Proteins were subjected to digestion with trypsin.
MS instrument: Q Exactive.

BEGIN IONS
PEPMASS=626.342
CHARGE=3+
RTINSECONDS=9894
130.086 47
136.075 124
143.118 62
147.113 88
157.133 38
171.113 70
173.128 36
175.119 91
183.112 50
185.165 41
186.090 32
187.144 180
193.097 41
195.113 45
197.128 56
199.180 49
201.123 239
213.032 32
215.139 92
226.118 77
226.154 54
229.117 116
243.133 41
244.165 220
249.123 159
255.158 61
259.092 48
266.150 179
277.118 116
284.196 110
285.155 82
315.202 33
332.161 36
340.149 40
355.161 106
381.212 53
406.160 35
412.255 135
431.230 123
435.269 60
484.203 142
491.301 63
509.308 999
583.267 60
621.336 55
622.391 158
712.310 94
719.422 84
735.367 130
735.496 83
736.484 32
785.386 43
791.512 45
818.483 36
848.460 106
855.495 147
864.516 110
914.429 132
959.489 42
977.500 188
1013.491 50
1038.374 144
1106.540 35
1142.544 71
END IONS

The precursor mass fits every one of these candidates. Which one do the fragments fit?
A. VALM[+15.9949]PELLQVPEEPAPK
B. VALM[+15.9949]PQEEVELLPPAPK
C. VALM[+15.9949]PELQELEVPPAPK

Candidate B: VALM[+15.9949]PQEEVELLPPAPK.

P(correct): 0.99
Marked peaks: 509.308 = y5, 244.165 = y2, 266.150 = int PPA, 622.391 = y6, 484.203 = int PQEE, 412.255 = y4, 914.429 = b8, 431.230 = b4, 864.516 = y8, 284.196 = b3, 355.161 = int PQE, 712.310 = int PQEEVE, 147.113 = y1, 1142.544 = b10, 171.113 = b2, 143.118 = a2, 255.158 = y5 2+, 583.267 = int PQEEV, 226.154 = y2-H2O, 1013.491 = b9, 130.086 = y1-NH3, 785.386 = b7, 332.161 = int ALM[+15.9949], 315.202 = y3
Likely also present: FEELNADLFR [z=2] - 175.119 = y1, 277.118 = b2, 406.160 = b3, 435.269 = y3, 621.336 = y5, 848.460 = y7, 977.500 = y8, 1106.540 = y9